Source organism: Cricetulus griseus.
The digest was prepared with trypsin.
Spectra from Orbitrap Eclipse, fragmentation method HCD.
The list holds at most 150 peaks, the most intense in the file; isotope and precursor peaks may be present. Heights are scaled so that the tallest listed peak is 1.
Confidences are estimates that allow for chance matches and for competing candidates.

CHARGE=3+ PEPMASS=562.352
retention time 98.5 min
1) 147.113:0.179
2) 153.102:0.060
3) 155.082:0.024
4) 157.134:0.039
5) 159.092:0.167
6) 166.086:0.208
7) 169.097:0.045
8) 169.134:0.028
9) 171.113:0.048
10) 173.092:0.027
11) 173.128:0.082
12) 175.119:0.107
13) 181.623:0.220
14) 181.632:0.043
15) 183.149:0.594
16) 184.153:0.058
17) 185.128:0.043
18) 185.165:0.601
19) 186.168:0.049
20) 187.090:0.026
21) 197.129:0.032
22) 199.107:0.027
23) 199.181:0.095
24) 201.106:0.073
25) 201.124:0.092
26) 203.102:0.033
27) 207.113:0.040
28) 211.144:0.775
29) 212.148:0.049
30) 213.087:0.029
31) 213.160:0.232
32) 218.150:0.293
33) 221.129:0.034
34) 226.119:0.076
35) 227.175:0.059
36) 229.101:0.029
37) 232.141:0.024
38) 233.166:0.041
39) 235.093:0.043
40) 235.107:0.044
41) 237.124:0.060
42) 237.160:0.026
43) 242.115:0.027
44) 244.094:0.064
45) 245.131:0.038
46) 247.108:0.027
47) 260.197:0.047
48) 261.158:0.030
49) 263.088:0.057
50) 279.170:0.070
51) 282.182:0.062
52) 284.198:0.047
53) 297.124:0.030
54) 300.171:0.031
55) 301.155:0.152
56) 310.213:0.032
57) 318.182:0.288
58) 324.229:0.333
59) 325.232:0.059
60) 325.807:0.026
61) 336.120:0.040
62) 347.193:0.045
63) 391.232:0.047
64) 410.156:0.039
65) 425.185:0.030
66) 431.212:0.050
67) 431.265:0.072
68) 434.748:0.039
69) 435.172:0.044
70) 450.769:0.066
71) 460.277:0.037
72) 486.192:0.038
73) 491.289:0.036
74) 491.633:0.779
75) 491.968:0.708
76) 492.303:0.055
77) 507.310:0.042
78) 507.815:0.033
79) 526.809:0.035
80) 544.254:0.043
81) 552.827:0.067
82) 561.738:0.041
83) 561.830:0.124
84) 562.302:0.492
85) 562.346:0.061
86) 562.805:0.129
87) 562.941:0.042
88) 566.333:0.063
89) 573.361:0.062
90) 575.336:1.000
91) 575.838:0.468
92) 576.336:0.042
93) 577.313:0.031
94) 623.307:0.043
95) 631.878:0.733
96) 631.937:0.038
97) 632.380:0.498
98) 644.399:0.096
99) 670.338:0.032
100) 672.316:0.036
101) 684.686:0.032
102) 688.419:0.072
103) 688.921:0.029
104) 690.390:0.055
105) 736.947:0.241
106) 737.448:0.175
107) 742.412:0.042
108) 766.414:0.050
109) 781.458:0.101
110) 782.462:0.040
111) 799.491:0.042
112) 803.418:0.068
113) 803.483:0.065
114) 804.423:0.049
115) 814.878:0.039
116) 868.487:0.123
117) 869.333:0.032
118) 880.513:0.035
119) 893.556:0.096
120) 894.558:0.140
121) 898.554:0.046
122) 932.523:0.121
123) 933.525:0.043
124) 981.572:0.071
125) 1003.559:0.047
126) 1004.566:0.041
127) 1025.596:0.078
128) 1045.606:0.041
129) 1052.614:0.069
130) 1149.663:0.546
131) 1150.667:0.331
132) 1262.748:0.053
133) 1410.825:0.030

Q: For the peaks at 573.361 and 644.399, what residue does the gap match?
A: gap=71.038; residue=alanine (A); residue mass=71.037

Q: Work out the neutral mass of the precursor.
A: 1684.034 Da, obtained as 3 × (m/z − 1.00728).

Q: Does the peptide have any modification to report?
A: Modifications to report: none.

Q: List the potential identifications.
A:
#1 VIPILPALSHALLEAK [secure]

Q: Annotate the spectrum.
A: y(1) at 147.113, internal-AL-CO at 157.134, internal-PA at 169.097, internal-IP-CO at 183.149, internal-IP-CO 13C at 184.153, internal-AL at 185.128, a(2) at 185.165, a(2) 13C at 186.168, internal-IL-CO at 199.181, y(2)-NH3 at 201.124, internal-IP at 211.144, internal-IP 13C at 212.148, b(2) at 213.160, y(2) at 218.150, internal-IL at 227.175, internal-LPA at 282.182, b(3) at 310.213, internal-IPI at 324.229, internal-IPI 13C at 325.232, y(3) at 347.193, y(7)++ at 391.232, y(8)++ at 434.748, y(4) at 460.277, y(9)++ at 491.289, y(14)+++ at 491.633, y(14)+++ 13C at 491.968, y(14)+++ 13C2 at 492.303, y(10)++ at 526.809, y(11)-H2O++ at 566.333, y(5) at 573.361, y(11)++ at 575.336, y(11)++ 13C at 575.838, y(11)++ 13C2 at 576.336, internal-PALSHA at 577.313, y(12)++ at 631.878, y(12)++ 13C at 632.380, y(6) at 644.399, y(13)++ at 688.419, y(13)++ 13C at 688.921, y(14)++ at 736.947, y(14)++ 13C at 737.448, y(7) at 781.458, y(7) 13C at 782.462, y(8) at 868.487, y(9) at 981.572, y(10) at 1052.614, y(11) at 1149.663, y(11) 13C at 1150.667, y(12) at 1262.748